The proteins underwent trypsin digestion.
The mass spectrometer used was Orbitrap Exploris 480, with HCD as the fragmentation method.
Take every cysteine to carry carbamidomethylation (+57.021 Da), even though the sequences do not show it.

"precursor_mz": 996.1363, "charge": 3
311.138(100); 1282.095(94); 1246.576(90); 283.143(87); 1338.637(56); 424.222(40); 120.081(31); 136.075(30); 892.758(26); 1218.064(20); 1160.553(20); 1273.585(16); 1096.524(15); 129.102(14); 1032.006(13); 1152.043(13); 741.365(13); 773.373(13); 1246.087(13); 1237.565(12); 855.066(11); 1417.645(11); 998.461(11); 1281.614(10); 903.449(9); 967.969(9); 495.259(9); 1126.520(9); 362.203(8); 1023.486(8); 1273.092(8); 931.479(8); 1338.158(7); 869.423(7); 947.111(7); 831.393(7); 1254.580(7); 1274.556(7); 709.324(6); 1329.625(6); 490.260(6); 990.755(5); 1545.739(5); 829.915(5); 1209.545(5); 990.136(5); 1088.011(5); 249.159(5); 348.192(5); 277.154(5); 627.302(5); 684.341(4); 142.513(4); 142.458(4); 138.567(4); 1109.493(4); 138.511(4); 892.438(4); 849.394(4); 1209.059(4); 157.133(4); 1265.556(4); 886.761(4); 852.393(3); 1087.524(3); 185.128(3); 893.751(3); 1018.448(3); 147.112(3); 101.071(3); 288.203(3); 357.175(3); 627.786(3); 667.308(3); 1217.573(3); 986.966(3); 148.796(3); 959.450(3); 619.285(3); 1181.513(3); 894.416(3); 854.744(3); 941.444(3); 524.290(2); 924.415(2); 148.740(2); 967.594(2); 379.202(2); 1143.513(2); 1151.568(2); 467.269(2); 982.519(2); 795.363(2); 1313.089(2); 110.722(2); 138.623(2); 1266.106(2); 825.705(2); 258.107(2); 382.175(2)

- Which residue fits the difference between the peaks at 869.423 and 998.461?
  The distance between the peaks is 129.038, which fits the residue mass of glutamate (E), 129.043.

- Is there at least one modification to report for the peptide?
  Yes, record deamidation on N6.

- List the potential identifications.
  FYLAGN(+0.98)QEQEFLKYQQEQGGHQSQK (confident)

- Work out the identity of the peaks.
  y1 147.112; y3 362.203; y4 490.260; y6 684.341; y7 741.365; y8 869.423; y9 998.461; y10 1126.520; y11 1254.580; y11(2+) 627.786; y12 1417.645; y12(2+) 709.324; y13 1545.739; y13(2+) 773.373; y14(2+) 829.915; y15(2+) 903.449; y16(2+) 967.969; y17(2+) 1032.006; y18(2+) 1096.524; y19(2+) 1160.553; y20(2+) 1218.064; y21(2+) 1246.576; y22(2+) 1282.095; y22(3+) 855.066; y23(2+) 1338.637; y23(3+) 892.758; y24(3+) 947.111; b2 311.138; b3 424.222; b4 495.259; b6 667.308; b7 795.363; b8 924.415; b10 1181.513; b19(2+) 1152.043; b22(2+) 1313.089; y1-H2O 129.102; y8-NH3 852.393; y10-NH3 1109.493; y11-NH3 1237.565; y11-NH3(2+) 619.285; y16-NH3(2+) 959.450; y17-NH3(2+) 1023.486; y18-H2O(2+) 1087.524; y18-NH3(2+) 1088.011; y20-H2O(2+) 1209.059; y20-NH3(2+) 1209.545; y22-H2O(2+) 1273.092; y22-NH3(2+) 1273.585; y23-H2O(2+) 1329.625; b19-NH3(2+) 1143.513; a2 283.143; precursor-H2O(3+) 990.136; int(LA-CO) 157.133; int(LA) 185.128; int(YL-CO) 249.159; int(QE) 258.107; int(YL) 277.154; int(YLA) 348.192; int(LAGN(+0.98)) 357.175; Q immonium 101.071; F immonium 120.081; Y immonium 136.075